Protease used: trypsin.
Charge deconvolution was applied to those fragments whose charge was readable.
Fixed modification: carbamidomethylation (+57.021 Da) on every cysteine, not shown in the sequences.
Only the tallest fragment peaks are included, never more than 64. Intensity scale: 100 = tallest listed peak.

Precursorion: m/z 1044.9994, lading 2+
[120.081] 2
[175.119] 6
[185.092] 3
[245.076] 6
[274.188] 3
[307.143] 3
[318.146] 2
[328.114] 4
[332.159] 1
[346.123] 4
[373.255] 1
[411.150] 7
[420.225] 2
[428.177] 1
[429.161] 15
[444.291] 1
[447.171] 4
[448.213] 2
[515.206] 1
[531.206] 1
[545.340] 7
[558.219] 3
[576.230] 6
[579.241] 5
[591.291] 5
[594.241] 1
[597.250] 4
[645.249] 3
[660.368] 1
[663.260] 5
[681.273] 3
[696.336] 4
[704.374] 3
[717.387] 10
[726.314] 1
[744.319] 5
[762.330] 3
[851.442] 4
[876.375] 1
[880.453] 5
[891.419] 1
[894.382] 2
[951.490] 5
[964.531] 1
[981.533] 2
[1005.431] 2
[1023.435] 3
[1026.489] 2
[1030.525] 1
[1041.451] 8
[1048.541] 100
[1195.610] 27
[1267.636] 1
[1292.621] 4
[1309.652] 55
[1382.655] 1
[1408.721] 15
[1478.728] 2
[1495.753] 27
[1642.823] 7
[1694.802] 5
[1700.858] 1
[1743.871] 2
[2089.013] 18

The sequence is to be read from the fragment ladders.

Precursor m/z = 1044.9994, charge = 2+, neutral mass = 2087.984 Da.

Starting from water plus a proton (19.018), the y series reads from the C-terminus:
y1 175.119: +156.101 = R
y2 274.188: +99.069 = V
y3 373.255: +99.067 = V
y4 444.291: +71.036 = A
y5 545.340: +101.049 = T
y6 660.368: +115.028 = D
y7 717.387: +57.019 = G
y8 880.453: +163.066 = Y
y9 951.490: +71.037 = A
y10 1048.541: +97.051 = P
y11 1195.610: +147.069 = F
y12 1309.652: +114.042 = N
y13 1408.721: +99.069 = V
y14 1495.753: +87.032 = S
y15 1642.823: +147.070 = F
y16 1743.871: +101.048 = T
Remaining mass between the last y ion and MH+: 345.12 = a gap, left open

b series (read from the N-terminus; start 1.007, a proton):
b2 245.076: +244.069 = possibly D + E, or M(+15.99) + P
b3 346.123: +101.047 = T
b4 447.171: +101.048 = T
b5 594.241: +147.070 = F
b6 681.273: +87.032 = S
b8 894.382: +213.109 = possibly G + R, or N + V
b9 1041.451: +147.069 = F

That gives <gap 244.069>TTFSVNFPAYGDTAVVR; these steps do not settle the rest.

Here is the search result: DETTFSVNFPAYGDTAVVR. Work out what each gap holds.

244.069 Da is DE, whose residues add up to 244.070.
Calculated mass 2087.980 Da; observed 2087.984 Da.

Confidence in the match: very high, 99%
Peak annotations:
175.12 y1 +R
274.19 y2 +V
373.26 y3 +V
444.29 y4 +A
545.34 y5 +T
660.37 y6 +D
717.39 y7 +G
880.45 y8 +Y
951.49 y9 +A
1048.54 y10 +P
1195.61 y11 +F
1309.65 y12 +N
1408.72 y13 +V
1495.75 y14 +S
1642.82 y15 +F
1743.87 y16 +T
245.08 b2 +DE
346.12 b3 +T
447.17 b4 +T
594.24 b5 +F
681.27 b6 +S
894.38 b8 +VN
1041.45 b9 +F
1030.53 y10-H2O
1292.62 y12-NH3
1478.73 y14-NH3
328.11 b3-H2O
429.16 b4-H2O
576.23 b5-H2O
663.26 b6-H2O
762.33 b7-H2O
876.38 b8-H2O
1023.44 b9-H2O
332.16 int(PAY)
120.08 F immonium